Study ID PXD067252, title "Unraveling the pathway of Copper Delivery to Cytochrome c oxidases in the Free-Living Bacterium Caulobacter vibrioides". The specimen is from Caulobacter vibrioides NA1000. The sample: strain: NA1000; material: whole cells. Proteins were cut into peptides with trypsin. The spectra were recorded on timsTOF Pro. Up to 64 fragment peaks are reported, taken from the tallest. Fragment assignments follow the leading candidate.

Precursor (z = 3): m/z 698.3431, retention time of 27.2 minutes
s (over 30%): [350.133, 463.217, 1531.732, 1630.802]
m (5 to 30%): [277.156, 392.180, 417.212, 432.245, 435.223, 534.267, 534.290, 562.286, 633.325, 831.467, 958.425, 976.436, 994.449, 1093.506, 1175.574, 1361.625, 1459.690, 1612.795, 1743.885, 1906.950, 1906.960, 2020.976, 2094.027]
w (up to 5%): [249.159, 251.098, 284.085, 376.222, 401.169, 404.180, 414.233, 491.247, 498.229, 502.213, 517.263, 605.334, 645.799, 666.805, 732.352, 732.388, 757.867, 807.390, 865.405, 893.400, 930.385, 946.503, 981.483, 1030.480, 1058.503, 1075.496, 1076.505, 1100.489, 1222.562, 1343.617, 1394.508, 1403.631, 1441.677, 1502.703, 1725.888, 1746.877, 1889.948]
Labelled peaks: 432.245 (y4), 831.467 (y7 +KRD), 1175.574 (y10 +NDD), 645.799 (y11++ +D), 1361.625 (y12 +A), 1531.732 (y14 +AV), 1630.802 (y15 +V), 1743.885 (y16 +L), 1906.950 (y17 +Y), 350.133 (b3 +ADY), 463.217 (b4 +L), 562.286 (b5 +V), 633.325 (b6 +A), 732.388 (b7 +V), 414.233 (y4-H2O), 1343.617 (y12-H2O), 1612.795 (y15-H2O), 807.390 (y15-NH3++), 1725.888 (y16-H2O), 435.223 (a4), 534.290 (a5), 249.159 (int(YL-CO)), 277.156 (int(YL)), 376.222 (int(YLV)), 392.180 (int(DYL)), 401.169 (int(DPTS)), 491.247 (int(DYLV))
Candidate: ADYLVAVADNDDKRDPTSK (confidence 0.99)
Formula: C88H141N25O34; Calculated monoisotopic mass: 2092.0073 Da; Matched intensity: 73%